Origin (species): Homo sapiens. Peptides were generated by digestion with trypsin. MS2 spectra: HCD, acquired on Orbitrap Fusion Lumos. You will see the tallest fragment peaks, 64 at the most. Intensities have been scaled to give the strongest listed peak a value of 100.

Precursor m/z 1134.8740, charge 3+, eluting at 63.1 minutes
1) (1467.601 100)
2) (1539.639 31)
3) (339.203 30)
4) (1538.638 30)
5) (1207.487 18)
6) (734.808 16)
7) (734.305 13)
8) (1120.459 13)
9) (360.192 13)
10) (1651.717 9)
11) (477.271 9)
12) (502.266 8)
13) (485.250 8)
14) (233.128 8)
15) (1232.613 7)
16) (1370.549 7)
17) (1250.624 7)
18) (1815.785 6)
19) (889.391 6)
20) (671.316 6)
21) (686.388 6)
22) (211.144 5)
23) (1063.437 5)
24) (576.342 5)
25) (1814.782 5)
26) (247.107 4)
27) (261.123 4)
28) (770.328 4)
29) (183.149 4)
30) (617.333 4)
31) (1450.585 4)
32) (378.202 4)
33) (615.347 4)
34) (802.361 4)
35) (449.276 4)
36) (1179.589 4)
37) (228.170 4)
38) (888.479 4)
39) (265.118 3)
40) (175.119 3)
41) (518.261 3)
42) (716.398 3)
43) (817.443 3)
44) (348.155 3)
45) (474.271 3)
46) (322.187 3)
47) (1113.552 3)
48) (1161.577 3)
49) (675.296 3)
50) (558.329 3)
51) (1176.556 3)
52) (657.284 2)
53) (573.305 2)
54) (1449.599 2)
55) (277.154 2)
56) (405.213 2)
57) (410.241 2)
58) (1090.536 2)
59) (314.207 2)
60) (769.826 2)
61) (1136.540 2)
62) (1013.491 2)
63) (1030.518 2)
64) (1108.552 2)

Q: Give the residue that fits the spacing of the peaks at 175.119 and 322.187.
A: Gap: 147.068 | Match: phenylalanine (F) | Residue mass: 147.068

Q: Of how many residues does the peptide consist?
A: Peptide length = 31 residues.

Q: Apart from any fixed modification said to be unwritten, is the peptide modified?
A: Yes, it carries propionamide on C24.

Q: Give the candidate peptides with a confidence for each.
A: YTIVVSATASDAAPLQYLAPYSGC[Propionamide]SMGEYFR (90%)

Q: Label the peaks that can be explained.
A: 175.119 is y1; 183.149 is PL-28 internal; 211.144 is PL internal; 233.128 is PY-28 internal; 247.107 is b2-18; 261.123 is PY internal; 265.118 is b2; 277.154 is YL internal; 314.207 is TIV internal; 322.187 is y2; 339.203 is PLQ internal; 348.155 is PYS internal; 360.192 is b3-18; 378.202 is b3; 405.213 is LQY internal; 410.241 is APLQ internal; 449.276 is a4; 477.271 is b4; 485.250 is y3; 502.266 is PLQY internal; 558.329 is b5-18; 576.342 is b5; 615.347 is PLQYL internal; 671.316 is y5; 686.388 is PLQYLA internal; 716.398 is b7-18; 734.305 is y12^2+; 734.808 is y12^2+ 13C; 769.826 is y13^2+; 802.361 is y6; 817.443 is b8-18; 888.479 is b9-18; 889.391 is y7; 1063.437 is y8; 1090.536 is b11-18; 1108.552 is b11; 1120.459 is y9; 1161.577 is b12-18; 1179.589 is b12; 1207.487 is y10; 1232.613 is b13-18; 1250.624 is b13; 1370.549 is y11; 1449.599 is y12-18; 1450.585 is y12-17; 1467.601 is y12; 1538.638 is y13; 1539.639 is y13 13C; 1651.717 is y14; 1814.782 is y15; 1815.785 is y15 13C